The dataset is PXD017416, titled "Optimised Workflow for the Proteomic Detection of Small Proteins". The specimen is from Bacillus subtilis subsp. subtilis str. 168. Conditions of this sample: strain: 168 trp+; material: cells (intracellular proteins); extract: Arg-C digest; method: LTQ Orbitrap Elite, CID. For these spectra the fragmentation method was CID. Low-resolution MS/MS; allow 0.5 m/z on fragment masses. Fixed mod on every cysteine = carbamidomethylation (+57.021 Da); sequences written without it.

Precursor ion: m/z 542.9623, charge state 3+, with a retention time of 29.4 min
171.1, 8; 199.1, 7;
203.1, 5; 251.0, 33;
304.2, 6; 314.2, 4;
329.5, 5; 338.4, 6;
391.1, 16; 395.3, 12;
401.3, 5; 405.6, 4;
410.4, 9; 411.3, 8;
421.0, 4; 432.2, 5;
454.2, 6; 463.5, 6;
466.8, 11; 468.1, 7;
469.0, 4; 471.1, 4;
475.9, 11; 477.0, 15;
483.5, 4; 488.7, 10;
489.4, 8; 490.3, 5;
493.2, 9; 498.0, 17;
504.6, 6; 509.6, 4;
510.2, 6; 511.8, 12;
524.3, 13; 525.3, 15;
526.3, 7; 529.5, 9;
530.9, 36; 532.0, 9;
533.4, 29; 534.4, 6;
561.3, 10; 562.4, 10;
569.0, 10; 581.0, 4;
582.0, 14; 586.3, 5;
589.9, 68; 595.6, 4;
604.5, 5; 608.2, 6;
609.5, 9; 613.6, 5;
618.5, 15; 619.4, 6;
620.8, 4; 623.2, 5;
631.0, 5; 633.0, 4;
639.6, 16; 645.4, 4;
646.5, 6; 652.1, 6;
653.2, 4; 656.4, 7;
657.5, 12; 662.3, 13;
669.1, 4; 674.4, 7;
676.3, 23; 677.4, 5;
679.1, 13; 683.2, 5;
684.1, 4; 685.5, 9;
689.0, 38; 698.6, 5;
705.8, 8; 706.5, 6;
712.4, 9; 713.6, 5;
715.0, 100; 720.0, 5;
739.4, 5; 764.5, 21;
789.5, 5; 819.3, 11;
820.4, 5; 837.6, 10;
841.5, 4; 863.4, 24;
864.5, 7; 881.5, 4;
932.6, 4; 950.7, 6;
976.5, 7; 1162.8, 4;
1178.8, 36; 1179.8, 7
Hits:
  SLLGEIQPLEGSVER, 0.85
PTMs: none
Mass error: +1.6 ppm
Intensity explained: 11%
Bond coverage: 5 of 14
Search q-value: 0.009
Organism: Bacillus subtilis
Ion assignments: 251.0 = b5(2+), 676.3 = y6, 662.3 = b13(2+), 395.3 = y7(2+), 657.5 = y12(2+), 304.2 = y2, 677.4 = y6 isotope, 789.5 = y7, 314.2 = b3